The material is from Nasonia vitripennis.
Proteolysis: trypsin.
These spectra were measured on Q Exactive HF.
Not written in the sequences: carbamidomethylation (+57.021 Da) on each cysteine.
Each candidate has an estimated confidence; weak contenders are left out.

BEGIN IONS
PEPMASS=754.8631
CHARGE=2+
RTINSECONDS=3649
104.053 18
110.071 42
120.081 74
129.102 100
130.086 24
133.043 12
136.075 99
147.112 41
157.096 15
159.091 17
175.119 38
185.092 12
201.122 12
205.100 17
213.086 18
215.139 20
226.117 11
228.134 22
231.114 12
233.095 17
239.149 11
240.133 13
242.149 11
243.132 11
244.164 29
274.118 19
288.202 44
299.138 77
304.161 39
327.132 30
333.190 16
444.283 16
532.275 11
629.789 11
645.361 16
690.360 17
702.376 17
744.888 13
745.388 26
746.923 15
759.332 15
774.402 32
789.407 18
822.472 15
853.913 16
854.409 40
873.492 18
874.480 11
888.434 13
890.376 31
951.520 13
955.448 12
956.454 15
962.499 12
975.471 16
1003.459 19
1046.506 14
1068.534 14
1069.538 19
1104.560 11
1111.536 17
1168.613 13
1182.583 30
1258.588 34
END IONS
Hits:
1. YYACESLYNVVK | 90%
Modifications: only the fixed ones
Elemental formula: C69H101N15O21S
Calculated monoisotopic mass: 1507.7017 Da
Bond coverage: 5 of 11
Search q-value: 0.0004
Taxon: Nasonia vitripennis
Order not fixed by the main ion series: S6-V11
Interpreted peaks: {"y1-H2O": 129.102, "y1-NH3": 130.086, "immonium C(cam)": 133.043, "immonium Y": 136.075, "y1": 147.112, "a2": 299.138, "b2": 327.132, "y7": 822.472, "y8": 951.520, "y9": 1111.536, "y10": 1182.583}
Probable second peptide in the scan: GSSVHYQMIPDASNELIDER (3+, m/z 754.35): y1 175.119, y2 304.161, y4 532.275, y6 774.402, b8 890.376, y8 975.471, b9 1003.459, y9 1046.506, y11 1258.588